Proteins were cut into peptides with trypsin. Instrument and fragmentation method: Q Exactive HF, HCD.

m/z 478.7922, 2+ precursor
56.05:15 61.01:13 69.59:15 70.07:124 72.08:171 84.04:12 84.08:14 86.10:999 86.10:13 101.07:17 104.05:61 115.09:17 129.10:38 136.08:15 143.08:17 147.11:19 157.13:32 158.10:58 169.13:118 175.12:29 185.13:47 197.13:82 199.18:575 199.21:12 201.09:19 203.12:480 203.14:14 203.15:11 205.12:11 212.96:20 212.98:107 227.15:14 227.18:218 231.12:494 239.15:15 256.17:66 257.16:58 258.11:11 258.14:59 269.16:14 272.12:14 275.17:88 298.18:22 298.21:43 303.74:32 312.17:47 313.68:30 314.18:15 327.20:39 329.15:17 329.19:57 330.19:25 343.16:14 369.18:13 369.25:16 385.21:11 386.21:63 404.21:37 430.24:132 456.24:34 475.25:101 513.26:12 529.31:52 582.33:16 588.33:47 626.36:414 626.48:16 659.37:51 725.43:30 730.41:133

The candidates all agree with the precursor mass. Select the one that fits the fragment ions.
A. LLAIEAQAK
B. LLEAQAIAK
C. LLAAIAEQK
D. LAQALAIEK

Choose C, LLAAIAEQK.

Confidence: very strong, 99%
What each peak is:
m/z 84.04: imm(E-H2O)
m/z 84.08: imm(K-NH3)
m/z 86.10: imm(L/I)
m/z 101.07: imm(Q)
m/z 115.09: internal-AA-CO
m/z 129.10: y1-H2O
m/z 143.08: internal-AA
m/z 147.11: y1
m/z 157.13: internal-LA-CO
m/z 185.13: internal-LA
m/z 199.18: a2
m/z 201.09: internal-AE
m/z 227.18: b2
m/z 256.17: internal-LAA
m/z 257.16: y2-H2O
m/z 258.14: y2-NH3
m/z 275.17: y2
m/z 298.21: b3
m/z 327.20: internal-AAIA
m/z 329.15: internal-AEQ
m/z 330.19: y6²⁺
m/z 369.25: b4
m/z 385.21: internal-AIAE
m/z 386.21: y3-H2O
m/z 404.21: y3
m/z 475.25: y4
m/z 588.33: y5
m/z 659.37: y6
m/z 730.41: y7
Likely co-fragmented peptide: MVVPVTPGR, charge 2, m/z 478.27; its peaks: y1 175.12, b2 231.12, y3 329.19, y4 430.24, y5 529.31, y6 626.36, y7 725.43